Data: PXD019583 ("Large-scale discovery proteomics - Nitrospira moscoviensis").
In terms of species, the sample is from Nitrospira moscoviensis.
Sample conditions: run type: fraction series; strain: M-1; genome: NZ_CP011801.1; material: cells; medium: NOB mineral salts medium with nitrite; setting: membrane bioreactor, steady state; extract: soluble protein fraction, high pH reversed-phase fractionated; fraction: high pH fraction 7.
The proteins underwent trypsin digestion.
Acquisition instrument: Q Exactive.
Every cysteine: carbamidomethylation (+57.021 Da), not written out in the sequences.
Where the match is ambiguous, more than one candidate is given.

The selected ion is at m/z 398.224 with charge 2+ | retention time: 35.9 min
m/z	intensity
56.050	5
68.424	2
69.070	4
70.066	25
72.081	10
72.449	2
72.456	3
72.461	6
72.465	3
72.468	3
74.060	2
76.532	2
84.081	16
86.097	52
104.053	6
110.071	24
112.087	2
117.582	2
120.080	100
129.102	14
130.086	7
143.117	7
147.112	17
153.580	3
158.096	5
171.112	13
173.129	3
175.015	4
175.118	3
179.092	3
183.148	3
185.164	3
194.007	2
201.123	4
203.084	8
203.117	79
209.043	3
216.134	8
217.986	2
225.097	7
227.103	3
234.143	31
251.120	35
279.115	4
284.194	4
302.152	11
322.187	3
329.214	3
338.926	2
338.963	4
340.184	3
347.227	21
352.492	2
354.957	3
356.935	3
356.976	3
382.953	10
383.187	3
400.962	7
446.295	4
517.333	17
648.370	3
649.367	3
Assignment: FMAVLSK (almost certain, 99%)
Elemental formula: C37H62N8O9S | Matched intensity: 61% | Backbone bonds with an ion: 6 of 6 | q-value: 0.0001 | Organism: Nitrospira moscoviensis | Neutral mass: 794.433 Da | Residues the ladder does not order: none
Peak assignments: 72.08: Imm-V; 84.08: Imm-K-NH3; 86.10: Imm-L/I; 104.05: Imm-M; 120.08: Imm-F; 129.10: y1-H2O; 130.09: y1-NH3; 143.12: internal-AV-CO; 147.11: y1; 171.11: internal-AV; 173.13: internal-LS-CO; 201.12: internal-LS; 203.08: internal-MA; 216.13: y2-H2O; 234.14: y2; 251.12: a2; 279.12: b2; 284.19: internal-AVL; 302.15: internal-MAV; 329.21: y3-H2O; 347.23: y3; 446.30: y4; 517.33: y5; 648.37: y6